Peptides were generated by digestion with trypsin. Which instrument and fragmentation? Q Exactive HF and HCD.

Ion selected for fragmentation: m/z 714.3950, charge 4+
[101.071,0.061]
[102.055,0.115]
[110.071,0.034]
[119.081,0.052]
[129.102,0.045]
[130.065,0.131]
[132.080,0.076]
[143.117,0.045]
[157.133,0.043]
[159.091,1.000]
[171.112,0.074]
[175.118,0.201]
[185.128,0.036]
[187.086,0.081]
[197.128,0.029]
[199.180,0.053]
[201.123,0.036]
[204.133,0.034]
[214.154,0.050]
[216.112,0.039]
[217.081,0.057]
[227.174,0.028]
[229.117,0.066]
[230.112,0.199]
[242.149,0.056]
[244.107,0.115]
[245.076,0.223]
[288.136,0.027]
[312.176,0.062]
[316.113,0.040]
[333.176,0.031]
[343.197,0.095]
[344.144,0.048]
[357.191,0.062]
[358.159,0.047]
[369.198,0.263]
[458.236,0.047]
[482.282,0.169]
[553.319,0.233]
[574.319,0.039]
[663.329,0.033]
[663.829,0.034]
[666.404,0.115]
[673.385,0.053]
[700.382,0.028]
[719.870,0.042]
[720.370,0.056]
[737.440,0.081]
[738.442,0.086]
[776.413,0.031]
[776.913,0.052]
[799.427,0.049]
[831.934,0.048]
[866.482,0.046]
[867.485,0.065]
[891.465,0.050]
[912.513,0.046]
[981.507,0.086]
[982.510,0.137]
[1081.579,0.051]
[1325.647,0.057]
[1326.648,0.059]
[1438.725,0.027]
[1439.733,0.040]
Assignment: KLADSGLNIIAATSLTDAAQQVVAAVEGK
Posterior probability: 0.90
Other candidates: none
Monoisotopic mass: 2853.5448 Da | Precursor mass error: +2.1 ppm | Backbone bonds with an ion: 7 of 28 | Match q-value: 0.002 | Precursor neutral mass: 2853.551 Da | Residues the ladder does not order: K1-L7, I10-V22, A24-V26, G28-K29
Fragment assignments:
- 102.055: Imm-E
- 343.197: b7(2+)
- 101.071: Imm-Q
- 673.385: y7
- 799.427: b8
- 912.513: b9
- 129.102: y1-H2O
- 574.319: y6
- 204.133: y2
- 333.176: y3